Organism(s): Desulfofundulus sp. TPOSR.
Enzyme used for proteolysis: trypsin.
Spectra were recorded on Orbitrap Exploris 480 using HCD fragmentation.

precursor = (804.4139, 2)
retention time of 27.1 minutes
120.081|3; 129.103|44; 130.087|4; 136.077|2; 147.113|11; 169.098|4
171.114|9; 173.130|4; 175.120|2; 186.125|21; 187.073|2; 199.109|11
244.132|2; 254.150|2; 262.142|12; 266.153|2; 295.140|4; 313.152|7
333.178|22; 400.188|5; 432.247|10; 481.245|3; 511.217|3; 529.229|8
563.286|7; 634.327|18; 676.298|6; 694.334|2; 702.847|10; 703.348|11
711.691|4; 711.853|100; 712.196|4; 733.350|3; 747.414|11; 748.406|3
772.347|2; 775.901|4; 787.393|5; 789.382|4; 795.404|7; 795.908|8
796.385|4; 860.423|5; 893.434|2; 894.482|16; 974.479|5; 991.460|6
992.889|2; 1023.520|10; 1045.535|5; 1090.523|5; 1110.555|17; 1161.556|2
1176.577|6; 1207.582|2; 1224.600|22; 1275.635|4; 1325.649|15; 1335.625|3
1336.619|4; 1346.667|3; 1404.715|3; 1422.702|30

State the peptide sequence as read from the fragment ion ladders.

Precursor m/z 804.4139, charge 2+, neutral mass 1606.813 Da.

Beginning at water plus a proton (19.018), read the y ions from the C-terminus:
y1 147.113: +128.095 = K
y2 262.142: +115.029 = D
y3 333.178: +71.036 = A
y4 432.247: +99.069 = V
y5 563.286: +131.039 = M
y6 634.327: +71.041 = A
y7 747.414: +113.087 = L/I
y8 894.482: +147.068 = F
y9 1023.520: +129.038 = E
y10 1110.555: +87.035 = S
y11 1224.600: +114.045 = N
y12 1325.649: +101.049 = T
y13 1422.702: +97.053 = P
The last y ion falls 185.12 short of MH+, which corresponds to possibly G + K (order not shown)

Take a proton (1.007) as the start and read the b series from the N-terminus:
b2 186.125: +185.118 = possibly G + K (order not shown)
b? 1045.535: +859.410 = an unassigned stretch
b? 1176.577: +131.042 = M
b? 1275.635: +99.058 = V
Step from the final b ion to the whole peptide (MH+ - H2O): 314.17 = possibly K + W (order not shown)

Combined: {185.118}PTNSEFLAMVADK. These steps give only the mass of each gap. I and L are not distinguished.

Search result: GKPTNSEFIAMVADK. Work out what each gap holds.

185.118 Da is GK, whose residues add up to 185.116.
Peptide mass: 1606.802 Da (calculated).

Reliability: 99%
Explained peaks: 120.081 [imm(F)], 129.103 [y1-H2O], 130.087 [y1-NH3], 147.113 [y1], 169.098 [b2-NH3], 171.114 [internal-VA], 186.125 [b2], 187.073 [internal-AD], 199.109 [internal-PT], 244.132 [y2-H2O], 262.142 [y2], 266.153 [b3-NH3], 295.140 [internal-PTN-H2O], 313.152 [internal-PTN], 333.178 [y3], 432.247 [y4], 481.245 [b5-NH3], 529.229 [internal-PTNSE], 563.286 [y5], 634.327 [y6], 676.298 [internal-PTNSEF], 702.847 [y13-H2O++], 703.348 [y13-NH3++], 711.853 [y13++], 747.414 [y7], 775.901 [y14++], 795.404 [prec-H2O++], 795.908 [prec-NH3++], 894.482 [y8], 1023.520 [y9], 1045.535 [b10], 1110.555 [y10], 1176.577 [b11], 1207.582 [y11-NH3], 1224.600 [y11], 1275.635 [b12], 1325.649 [y12], 1422.702 [y13]